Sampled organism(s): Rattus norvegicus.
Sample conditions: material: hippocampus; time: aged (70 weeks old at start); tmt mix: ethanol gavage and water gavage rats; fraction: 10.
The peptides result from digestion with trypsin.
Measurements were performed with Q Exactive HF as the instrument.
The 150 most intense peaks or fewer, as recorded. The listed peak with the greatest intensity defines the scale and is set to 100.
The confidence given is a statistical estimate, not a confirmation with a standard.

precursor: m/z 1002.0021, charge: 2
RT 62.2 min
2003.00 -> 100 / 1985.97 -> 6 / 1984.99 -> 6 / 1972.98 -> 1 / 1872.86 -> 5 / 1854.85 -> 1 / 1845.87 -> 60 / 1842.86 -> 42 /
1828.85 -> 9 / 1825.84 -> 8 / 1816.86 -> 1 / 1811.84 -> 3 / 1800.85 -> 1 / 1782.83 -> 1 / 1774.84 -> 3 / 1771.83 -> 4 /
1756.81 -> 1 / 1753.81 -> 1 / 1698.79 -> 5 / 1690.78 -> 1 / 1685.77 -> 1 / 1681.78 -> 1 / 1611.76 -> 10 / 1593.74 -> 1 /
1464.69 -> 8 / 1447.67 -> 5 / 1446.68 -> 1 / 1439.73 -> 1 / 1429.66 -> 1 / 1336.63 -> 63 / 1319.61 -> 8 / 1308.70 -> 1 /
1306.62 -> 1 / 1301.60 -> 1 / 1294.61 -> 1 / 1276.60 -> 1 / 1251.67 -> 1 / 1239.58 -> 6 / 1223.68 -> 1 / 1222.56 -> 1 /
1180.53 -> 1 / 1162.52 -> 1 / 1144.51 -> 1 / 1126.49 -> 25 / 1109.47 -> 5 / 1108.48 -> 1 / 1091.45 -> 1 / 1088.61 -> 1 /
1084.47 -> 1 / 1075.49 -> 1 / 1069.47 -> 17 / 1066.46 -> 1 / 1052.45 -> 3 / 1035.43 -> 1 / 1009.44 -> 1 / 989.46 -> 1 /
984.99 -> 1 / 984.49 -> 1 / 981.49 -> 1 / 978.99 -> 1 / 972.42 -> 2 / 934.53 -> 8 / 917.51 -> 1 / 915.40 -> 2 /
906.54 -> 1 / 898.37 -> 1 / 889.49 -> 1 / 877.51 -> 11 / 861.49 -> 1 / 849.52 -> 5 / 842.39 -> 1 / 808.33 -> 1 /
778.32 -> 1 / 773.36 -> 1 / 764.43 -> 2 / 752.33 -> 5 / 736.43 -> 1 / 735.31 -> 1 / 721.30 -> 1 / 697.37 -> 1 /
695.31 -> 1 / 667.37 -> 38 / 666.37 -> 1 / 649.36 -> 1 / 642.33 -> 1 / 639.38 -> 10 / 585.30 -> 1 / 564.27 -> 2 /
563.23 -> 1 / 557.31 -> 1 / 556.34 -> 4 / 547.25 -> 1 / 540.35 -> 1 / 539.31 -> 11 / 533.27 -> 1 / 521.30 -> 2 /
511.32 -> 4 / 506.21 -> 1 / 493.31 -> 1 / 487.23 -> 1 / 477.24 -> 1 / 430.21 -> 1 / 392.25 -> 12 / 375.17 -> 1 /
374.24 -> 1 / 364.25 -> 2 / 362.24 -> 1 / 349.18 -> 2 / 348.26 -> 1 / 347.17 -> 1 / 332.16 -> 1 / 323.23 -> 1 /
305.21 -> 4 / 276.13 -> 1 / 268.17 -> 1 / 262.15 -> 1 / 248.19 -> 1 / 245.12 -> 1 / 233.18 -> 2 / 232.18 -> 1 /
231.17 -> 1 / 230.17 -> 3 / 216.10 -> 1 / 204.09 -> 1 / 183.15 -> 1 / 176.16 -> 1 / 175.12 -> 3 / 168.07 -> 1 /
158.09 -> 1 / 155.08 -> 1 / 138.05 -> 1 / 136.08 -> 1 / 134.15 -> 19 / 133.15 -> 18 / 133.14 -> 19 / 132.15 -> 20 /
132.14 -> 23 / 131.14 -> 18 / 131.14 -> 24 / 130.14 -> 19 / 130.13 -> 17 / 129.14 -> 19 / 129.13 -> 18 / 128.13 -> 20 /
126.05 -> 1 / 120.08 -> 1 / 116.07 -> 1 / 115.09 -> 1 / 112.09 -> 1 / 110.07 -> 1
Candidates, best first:
- [+304.2071]-SFQPLGPGYGMSQSSR, 0.99
Modifications: a TMTpro tag on the N-terminus
Formula: C81[13C]7H136N22[15N]2O27S
Calculated monoisotopic mass: 2001.9903 Da
Mass error: -0.3 ppm
Matched intensity: 76%
Source protein: CLIP-associating protein 2 (Clasp2, Q99JD4)
Location: 551-566
Protein's organism: Rattus norvegicus
Measured neutral mass: 2001.990 Da
Residues the ladder does not order: none
Peak assignments: 2003.00 [prec], 1336.63 [y13], 667.37 [b3], 1126.49 [y11], 131.14 [reporter ion], 132.14 [reporter ion], 128.13 [reporter ion], 132.15 [reporter ion], 134.15 [reporter ion], 130.14 [reporter ion], 129.14 [reporter ion], 133.14 [reporter ion], 131.14 [reporter ion], 133.15 [reporter ion], 129.13 [reporter ion], 130.13 [reporter ion], 1069.47 [y10], 392.25 [b1], 539.31 [b2], 877.51 [b5], 639.38 [a3], 1611.76 [y15], 934.53 [b6], 1319.61 [y13-NH3], 1464.69 [y14], 1239.58 [y12], 752.33 [y7], 1109.47 [y11-NH3], 1447.67 [y14-NH3], 849.52 [a5], 511.32 [a2], 305.21 [intact tag], 175.12 [y1], 1052.45 [y10-NH3], 564.27 [y5], 764.43 [b4], 364.25 [a1], 915.40 [y8], 972.42 [y9], 521.30 [b2-H2O], 349.18 [y3], 1251.67 [b9], 477.24 [y4], 1446.68 [y14-H2O], 695.31 [y6], 649.36 [b3-H2O], 1088.61 [b8], 1308.70 [b10], 262.15 [y2], 735.31 [y7-NH3], 1223.68 [a9], 1439.73 [b11], 1593.74 [y15-H2O], 917.51 [b6-NH3], 375.17 [internal GPGY], 585.30 [internal PLGPGY], 332.16 [y3-NH3], 1108.48 [y11-H2O], 158.09 [y1-NH3], 547.25 [y5-NH3], 112.09 [imm. R-NH3], 120.08 [imm. F], 906.54 [a6], 216.10 [internal SQ], 1222.56 [y12-NH3], 136.08 [imm. Y], 736.43 [a4], 245.12 [y2-NH3], 898.37 [y8-NH3], 155.08 [internal GP], 276.13 [internal FQ], 268.17 [internal PLG], 506.21 [internal PGYGM]